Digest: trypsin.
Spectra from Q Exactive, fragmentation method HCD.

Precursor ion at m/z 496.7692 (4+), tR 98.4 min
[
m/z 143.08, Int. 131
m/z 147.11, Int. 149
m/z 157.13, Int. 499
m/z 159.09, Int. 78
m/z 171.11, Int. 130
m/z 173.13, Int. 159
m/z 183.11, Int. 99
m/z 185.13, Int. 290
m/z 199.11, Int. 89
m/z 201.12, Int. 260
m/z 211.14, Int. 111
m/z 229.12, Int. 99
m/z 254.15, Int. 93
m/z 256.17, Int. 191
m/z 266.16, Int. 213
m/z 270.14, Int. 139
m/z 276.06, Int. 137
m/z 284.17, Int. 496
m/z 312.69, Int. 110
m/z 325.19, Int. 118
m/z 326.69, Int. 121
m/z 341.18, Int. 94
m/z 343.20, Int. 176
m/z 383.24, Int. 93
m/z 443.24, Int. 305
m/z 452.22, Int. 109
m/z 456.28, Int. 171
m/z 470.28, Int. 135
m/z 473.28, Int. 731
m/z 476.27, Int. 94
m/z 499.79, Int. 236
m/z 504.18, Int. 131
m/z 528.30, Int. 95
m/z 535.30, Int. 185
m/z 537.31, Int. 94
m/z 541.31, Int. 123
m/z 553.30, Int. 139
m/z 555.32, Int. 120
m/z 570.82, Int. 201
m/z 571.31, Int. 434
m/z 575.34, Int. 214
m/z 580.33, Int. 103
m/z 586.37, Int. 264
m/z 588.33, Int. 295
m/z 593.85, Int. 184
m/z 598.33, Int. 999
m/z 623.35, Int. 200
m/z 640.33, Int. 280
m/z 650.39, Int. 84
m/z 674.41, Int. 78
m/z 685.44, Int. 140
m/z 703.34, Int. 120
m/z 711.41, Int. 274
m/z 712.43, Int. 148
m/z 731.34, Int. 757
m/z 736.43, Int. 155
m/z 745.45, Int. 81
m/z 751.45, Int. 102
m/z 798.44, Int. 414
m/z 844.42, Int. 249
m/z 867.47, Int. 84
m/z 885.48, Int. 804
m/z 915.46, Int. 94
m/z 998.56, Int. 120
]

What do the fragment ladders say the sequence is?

The neutral mass is 1983.048 Da for the 4+ precursor at m/z 496.7692.

y series read C-terminus first; origin at water plus a proton (19.018):
y1 147.11: +128.09 = K
y2 284.17: +137.06 = H
y3 383.24: +99.07 = V
y5 541.31: +158.07 = a gap that could be A + S, or G + T
y6 598.33: +57.02 = G
y7 711.41: +113.08 = L/I
y8 798.44: +87.03 = S
y9 885.48: +87.04 = S
y10 998.56: +113.08 = L/I
MH+ - last y ion: 985.49 = unidentified residues

b series read N-terminus first; origin at a proton (1.007):
b 343.20: +342.19 = a gap that could be R + W
b 456.28: +113.08 = L/I
b 571.31: +115.03 = D
b 731.34: +160.03 = C(+57.02)
b 844.42: +113.08 = L/I
b 915.46: +71.04 = A

Across the two ladders, b 915.46 to the complement of y 998.56: 71.04 = A

Sequence with mass gaps: <342.19>LDC[+57.0215]LAALSSLG<158.07>VHK. L = Leu or Ile.

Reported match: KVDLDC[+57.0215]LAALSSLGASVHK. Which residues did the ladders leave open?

342.19 Da is KVD, whose residues add up to 342.190.
158.07 Da is AS, whose residues add up to 158.069.
Peptide mass: 1983.046 Da (calculated).

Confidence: very high, 99%
Fragment annotation: 598.33 y6 | 885.48 y9 | 731.34 b6 | 157.13 internal LA-CO | 284.17 y2 | 571.31 b5 | 798.44 y8 | 443.24 y9 2+ | 185.13 internal LA | 711.41 y7 | 201.12 internal LS | 844.42 b7 | 499.79 y10 2+ | 266.16 y2-H2O | 570.82 y12 2+ | 256.17 internal LAA | 535.30 y11 2+ | 343.20 b3 | 456.28 b4 | 173.13 internal LS-CO | 147.11 y1 | 553.30 b5-H2O | 276.06 internal DC[+57.0215] | 504.18 internal DLDC[+57.0215] | 143.08 internal AA | 171.11 internal LG | 541.31 y5 | 703.34 a6 | 998.56 y10 | 325.19 b3-H2O | 211.14 b2-NH3 | 183.11 internal LS-H2O | 229.12 internal DL | 915.46 b8 | 383.24 y3 | 867.47 y9-H2O